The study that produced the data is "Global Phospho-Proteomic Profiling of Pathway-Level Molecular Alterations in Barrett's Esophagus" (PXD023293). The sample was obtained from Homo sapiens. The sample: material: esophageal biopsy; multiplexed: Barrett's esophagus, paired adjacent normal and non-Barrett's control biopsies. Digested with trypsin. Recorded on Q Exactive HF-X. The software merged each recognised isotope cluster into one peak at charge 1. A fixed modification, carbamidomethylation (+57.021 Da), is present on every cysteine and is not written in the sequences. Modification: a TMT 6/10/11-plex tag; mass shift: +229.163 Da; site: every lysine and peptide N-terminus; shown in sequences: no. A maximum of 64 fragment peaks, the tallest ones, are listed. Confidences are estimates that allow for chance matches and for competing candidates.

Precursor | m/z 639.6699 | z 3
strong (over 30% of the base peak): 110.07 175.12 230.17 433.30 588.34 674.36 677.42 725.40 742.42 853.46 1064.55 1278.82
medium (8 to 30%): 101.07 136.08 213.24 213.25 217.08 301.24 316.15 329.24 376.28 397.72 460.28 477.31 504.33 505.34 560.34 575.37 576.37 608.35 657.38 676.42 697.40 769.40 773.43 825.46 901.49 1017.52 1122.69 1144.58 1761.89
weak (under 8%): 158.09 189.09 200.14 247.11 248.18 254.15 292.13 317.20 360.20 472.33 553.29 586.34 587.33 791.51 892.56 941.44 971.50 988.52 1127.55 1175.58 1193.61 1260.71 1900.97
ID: VMQHQYQVSNLGQR
Chance of being right: 0.99
Formula: C79[13C]4H134N25[15N]O24S
Precursor error: -0.6 ppm
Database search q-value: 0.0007
Source protein: Integrin alpha-M (ITGAM, P11215)
Organism: Homo sapiens
Neutral mass: 1915.988 Da
Stretches of unproven order: N10-L11, G12-Q13
Peak assignments: 101.07 is Imm-Q, 110.07 is Imm-H, 136.08 is Imm-Y, 158.09 is y1-NH3, 175.12 is y1, 230.17 is tag ion, 292.13 is internal-QY, 301.24 is a1, 329.24 is b1, 360.20 is y3, 460.28 is b2, 560.34 is a3, 587.33 is y5, 588.34 is b3, 674.36 is y6, 697.40 is a4, 725.40 is b4, 773.43 is y7, 825.46 is a5, 853.46 is b5, 901.49 is y8, 1064.55 is y9, 1127.55 is b7-NH3, 1144.58 is b7, 1175.58 is y10-NH3